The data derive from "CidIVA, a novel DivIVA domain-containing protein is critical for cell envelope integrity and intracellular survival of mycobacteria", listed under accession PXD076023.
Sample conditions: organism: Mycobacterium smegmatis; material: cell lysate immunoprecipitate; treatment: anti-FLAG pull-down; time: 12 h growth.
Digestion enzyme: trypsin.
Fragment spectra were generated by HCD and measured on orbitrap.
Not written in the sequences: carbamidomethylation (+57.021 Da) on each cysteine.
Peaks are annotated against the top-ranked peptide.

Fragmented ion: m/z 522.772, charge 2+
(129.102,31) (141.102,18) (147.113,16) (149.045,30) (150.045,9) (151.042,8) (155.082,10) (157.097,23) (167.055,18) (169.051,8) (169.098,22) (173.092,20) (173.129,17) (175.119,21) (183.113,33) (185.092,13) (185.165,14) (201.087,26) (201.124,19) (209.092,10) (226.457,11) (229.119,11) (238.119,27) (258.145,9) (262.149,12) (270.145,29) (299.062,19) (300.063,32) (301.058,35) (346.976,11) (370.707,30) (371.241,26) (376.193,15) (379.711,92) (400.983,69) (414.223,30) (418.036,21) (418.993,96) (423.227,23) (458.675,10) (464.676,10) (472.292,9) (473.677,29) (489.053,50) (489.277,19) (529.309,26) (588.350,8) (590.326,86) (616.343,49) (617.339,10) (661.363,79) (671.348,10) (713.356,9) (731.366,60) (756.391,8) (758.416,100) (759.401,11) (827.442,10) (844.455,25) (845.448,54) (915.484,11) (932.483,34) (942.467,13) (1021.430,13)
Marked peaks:
175.119  y1 +R
371.241  y3 +PV
472.292  y4 +T
529.309  y5 +G
616.343  y6 +S
731.366  y7 +D
844.455  y8 +L
915.484  y9 +A
201.087  b2 +EA
713.356  y7-18
414.223  y8-17^2
173.092  a2
Possible peptides:
1. EALDSGTPVR (confidence 99%)
Mods: none
Calculated mass: 1043.5247 Da
Bonds covered: 8 of 9
Precursor neutral mass: 1043.529 Da
Looks chimeric with: LSSPATLNSR, charge 2, m/z 523.29; its peaks: b2 201.124, y2 262.149, y3 376.193, y4 489.277, y5 590.326, y6 661.363, y7 758.416, y8 845.448, y9 932.483